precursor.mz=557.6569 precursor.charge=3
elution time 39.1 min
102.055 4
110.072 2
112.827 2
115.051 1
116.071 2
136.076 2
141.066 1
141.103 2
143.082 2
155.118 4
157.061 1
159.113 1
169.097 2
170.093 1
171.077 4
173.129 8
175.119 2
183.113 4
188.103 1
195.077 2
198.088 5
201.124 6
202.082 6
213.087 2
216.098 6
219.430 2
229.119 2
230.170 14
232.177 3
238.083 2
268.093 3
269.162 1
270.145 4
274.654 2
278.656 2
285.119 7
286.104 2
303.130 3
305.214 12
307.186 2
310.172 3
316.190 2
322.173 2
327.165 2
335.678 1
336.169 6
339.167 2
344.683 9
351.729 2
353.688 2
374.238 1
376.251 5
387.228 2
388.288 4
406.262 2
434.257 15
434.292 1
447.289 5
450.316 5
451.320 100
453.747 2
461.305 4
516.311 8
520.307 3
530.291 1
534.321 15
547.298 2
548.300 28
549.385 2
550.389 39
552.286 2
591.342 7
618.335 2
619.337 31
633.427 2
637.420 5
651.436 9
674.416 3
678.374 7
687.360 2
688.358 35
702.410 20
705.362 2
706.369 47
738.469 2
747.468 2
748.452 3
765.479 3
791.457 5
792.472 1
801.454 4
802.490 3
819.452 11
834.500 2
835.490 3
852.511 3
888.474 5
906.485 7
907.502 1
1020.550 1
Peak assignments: y1 = 451.320, y2 = 550.389, y3 = 651.436, y4 = 765.479, y5 = 852.511, b1 = 434.257, b2 = 548.300, b3 = 619.337, b4 = 706.369, b5 = 819.452, b6 = 906.485, y1-NH3 = 434.292, y3-H2O = 633.427, y4-H2O = 747.468, y4-NH3 = 748.452, y4-H2O^2+ = 374.238, y5-H2O = 834.500, y5-NH3 = 835.490, b2-H2O = 530.291, b4-H2O = 688.358, b6-H2O = 888.474, a1 = 406.262, a2 = 520.307, a3 = 591.342, a4 = 678.374, a5 = 791.457, int SL-CO = 173.129, int SL-H2O = 183.113, int NT-CO = 188.103, int NT-H2O = 198.088, int SL = 201.124, int SN = 202.082, int NT = 216.098, int SNT-H2O = 285.119, int SNT = 303.130, imm(E) = 102.055, cleaved tag = 305.214
Candidate sequences:
1) (+304.21)-ENASLSNTVK(+304.21), probability 99%
Mods: a TMTpro tag on the N-terminus and a TMTpro tag on K10 | Calculated monoisotopic mass: 1669.9496 Da | Intensity explained: 68% | Bonds covered: 9 of 9 | Measured neutral mass: 1669.949 Da | Stretches of unproven order: none

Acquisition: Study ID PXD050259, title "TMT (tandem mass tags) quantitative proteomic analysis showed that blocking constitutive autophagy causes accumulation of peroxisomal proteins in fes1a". Sample source (organism): Arabidopsis thaliana. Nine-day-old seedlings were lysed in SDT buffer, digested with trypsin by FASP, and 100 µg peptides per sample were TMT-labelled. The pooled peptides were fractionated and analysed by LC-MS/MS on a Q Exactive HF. Recorded for this sample: material: seedlings; medium: MS solid medium. Proteins were proteolysed with trypsin. Instrument used: Q Exactive HF. Fragmentation used: HCD.